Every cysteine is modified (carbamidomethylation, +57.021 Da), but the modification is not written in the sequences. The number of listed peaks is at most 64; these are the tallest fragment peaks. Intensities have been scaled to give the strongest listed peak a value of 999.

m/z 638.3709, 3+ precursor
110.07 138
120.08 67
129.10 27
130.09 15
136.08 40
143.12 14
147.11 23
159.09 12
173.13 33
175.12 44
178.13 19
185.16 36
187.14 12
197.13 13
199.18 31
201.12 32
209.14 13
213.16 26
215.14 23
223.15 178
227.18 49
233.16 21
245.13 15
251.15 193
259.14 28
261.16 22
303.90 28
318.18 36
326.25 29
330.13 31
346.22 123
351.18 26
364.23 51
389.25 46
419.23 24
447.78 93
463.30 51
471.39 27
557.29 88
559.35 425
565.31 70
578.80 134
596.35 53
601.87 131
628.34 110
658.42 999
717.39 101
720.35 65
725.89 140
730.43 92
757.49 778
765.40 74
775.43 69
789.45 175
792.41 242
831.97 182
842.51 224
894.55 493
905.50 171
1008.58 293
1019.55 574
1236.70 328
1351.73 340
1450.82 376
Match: HLLVVDDLNHVVGIITR (confidence 0.99)
Mods: none
Calculated monoisotopic mass: 1912.0894 Da
Precursor error: +0.8 ppm
Matched intensity: 78%
Source protein: CBS domain-containing protein (PPAR00522_LOCUS2485, A0A7S0ULL4)
Location: 384-400
Peak annotations: [(110.07, "imm(H)"), (175.12, "y1"), (185.16, "LV-CO internal"), (187.14, "IT-CO internal"), (197.13, "IT-H2O internal"), (199.18, "LL-CO internal"), (213.16, "LV internal"), (215.14, "IT internal"), (223.15, "a2"), (227.18, "LL internal"), (251.15, "b2"), (259.14, "y2-NH3"), (326.25, "LLV internal"), (330.13, "VDD internal"), (346.22, "b3-H2O"), (351.18, "NHV internal"), (364.23, "b3"), (389.25, "y3"), (447.78, "y8^2"), (463.30, "b4"), (559.35, "y5"), (578.80, "b10^2"), (628.34, "b11^2"), (658.42, "y6"), (717.39, "y13-NH3^2"), (725.89, "y13^2"), (757.49, "y7"), (775.43, "y14^2"), (792.41, "b7"), (831.97, "y15^2"), (894.55, "y8"), (905.50, "b8"), (1008.58, "y9"), (1019.55, "b9"), (1236.70, "y11"), (1351.73, "y12")]

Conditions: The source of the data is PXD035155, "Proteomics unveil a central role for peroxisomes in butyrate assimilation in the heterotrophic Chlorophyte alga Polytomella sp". Sample species: Polytomella sp. SAG 198.80. Experimental condition: strain: SAG 198.80; material: cells; medium: HAP medium with acetate (1 gC/L); time: exponential growth phase. Enzyme: trypsin. MS instrument: Q Exactive HF.